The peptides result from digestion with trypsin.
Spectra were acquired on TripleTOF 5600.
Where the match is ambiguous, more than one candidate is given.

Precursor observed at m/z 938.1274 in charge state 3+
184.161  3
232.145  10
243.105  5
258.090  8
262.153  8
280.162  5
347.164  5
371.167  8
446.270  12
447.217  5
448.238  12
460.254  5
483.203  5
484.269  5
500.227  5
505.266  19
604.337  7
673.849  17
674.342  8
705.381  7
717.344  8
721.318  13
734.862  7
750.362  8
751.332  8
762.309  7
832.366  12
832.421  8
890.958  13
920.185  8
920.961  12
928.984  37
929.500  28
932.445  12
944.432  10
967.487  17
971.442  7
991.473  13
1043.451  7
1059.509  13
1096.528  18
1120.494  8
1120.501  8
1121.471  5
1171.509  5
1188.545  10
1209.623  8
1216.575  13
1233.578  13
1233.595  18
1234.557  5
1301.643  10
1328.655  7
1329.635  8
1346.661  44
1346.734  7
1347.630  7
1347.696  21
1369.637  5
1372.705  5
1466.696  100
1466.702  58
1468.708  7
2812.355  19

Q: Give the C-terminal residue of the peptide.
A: It is arginine (R).

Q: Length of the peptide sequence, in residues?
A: Residue count: 24.

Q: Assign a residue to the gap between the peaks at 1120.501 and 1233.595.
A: The residue mass of leucine or isoleucine (L/I) is 113.084, which matches the gap of 113.094.

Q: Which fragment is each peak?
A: y2 = 262.15 | y5 = 505.27 | y6 = 604.34 | y7 = 705.38 | y9 = 967.49 | y10 = 1096.53 | y11 = 1209.62 | y12 = 1369.64 | y13 = 1466.70 | b6 = 750.36 | b9 = 1120.50 | b10 = 1233.60 | b11 = 1346.66 | b10-NH3 = 1216.58 | b11-H2O = 1328.66 | b11-NH3 = 1329.64 | parent-NH3^3+ = 932.45 | parent = 2812.36 | internal QQN = 371.17 | internal PC[Carbamidomethyl]IEFD = 762.31

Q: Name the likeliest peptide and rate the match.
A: {"QVDFM[Oxidation]IQQNLIPC[Carbamidomethyl]IEFDTVGSVSR": "probable"}

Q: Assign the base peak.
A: Identity of m/z 1466.696: y13 - the last 13 residues (PCIEFDTVGSVSR), charge 1+.

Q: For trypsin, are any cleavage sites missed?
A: No, none.